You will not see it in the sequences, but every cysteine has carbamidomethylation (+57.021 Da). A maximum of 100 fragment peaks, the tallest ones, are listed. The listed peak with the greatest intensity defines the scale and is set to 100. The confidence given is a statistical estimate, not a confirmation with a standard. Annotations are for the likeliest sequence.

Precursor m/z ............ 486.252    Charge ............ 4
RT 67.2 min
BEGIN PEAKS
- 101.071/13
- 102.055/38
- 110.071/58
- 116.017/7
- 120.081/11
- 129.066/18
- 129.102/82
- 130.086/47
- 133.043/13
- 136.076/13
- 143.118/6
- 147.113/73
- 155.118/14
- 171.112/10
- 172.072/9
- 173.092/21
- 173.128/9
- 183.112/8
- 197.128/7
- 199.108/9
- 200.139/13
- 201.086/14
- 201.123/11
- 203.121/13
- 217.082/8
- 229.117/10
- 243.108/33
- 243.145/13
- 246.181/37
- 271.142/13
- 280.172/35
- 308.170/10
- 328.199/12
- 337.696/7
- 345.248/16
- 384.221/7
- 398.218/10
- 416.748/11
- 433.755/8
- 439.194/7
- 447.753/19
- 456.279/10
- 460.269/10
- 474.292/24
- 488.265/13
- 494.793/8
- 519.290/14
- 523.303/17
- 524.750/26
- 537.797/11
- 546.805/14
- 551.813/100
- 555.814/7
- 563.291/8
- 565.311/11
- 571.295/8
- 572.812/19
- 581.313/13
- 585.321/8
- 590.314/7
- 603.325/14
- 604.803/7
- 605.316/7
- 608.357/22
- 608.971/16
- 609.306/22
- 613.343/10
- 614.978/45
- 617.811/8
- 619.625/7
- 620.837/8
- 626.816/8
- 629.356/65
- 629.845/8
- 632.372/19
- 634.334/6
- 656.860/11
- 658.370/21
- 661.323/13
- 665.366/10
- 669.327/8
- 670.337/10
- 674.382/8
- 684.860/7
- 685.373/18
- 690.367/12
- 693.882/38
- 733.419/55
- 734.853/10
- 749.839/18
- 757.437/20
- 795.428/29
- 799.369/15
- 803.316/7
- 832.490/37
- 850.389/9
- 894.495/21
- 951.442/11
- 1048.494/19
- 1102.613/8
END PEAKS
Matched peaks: y1 +K at 147.113 | y2 +V at 246.181 | y3 +V at 345.248 | y3^2+ at 173.128 | y4 +E at 474.292 | y5 +E at 603.325 | y6 +S at 690.367 | y7 +C at 850.389 | y8 +T at 951.442 | y9 +P at 1048.494 | y9^2+ at 524.750 | y15^3+ at 571.295 | y16^3+ +M at 614.978 | b4 at 488.265 | b7 +VGI at 757.437 | b8 +H at 894.495 | b8^2+ at 447.753 | b10^2+ +PT at 546.805 | b11^2+ +C at 626.816 | b12^2+ +S at 670.337 | b13^2+ +E at 734.853 | b14^2+ +E at 799.369 | y1-H2O at 129.102 | y1-NH3 at 130.086 | y4-H2O at 456.279 | y5-H2O at 585.321 | y12-H2O^2+ at 669.327 | b10-H2O^2+ at 537.797 | b11-H2O^2+ at 617.811 | b12-H2O^2+ at 661.323 | a2 at 203.121 | a4 at 460.269 | internal-GIH at 308.170 | imm E at 102.055 | imm H at 110.071 | imm C(cam) at 133.043
Best candidate: VMRTVGIHPTCSEEVVK
Confidence in the match: 99%
Chemical formula: C82H140N24O26S2 | Matched intensity: 43% | From protein: Thioredoxin reductase 2, mitochondrial (TXNRD2, Q9NNW7) | Protein positions: 490-506 | Taxon: Homo sapiens | Termini: one end was not made by the enzyme

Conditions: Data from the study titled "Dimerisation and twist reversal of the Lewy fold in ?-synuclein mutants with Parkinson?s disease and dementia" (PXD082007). This one is from Homo sapiens. Conditions of this sample: material: brain; extract: sarkosyl-insoluble fraction; method: label-free LC-MS/MS, Q Exactive Plus. The peptides come from proteins digested with trypsin. These are HCD spectra.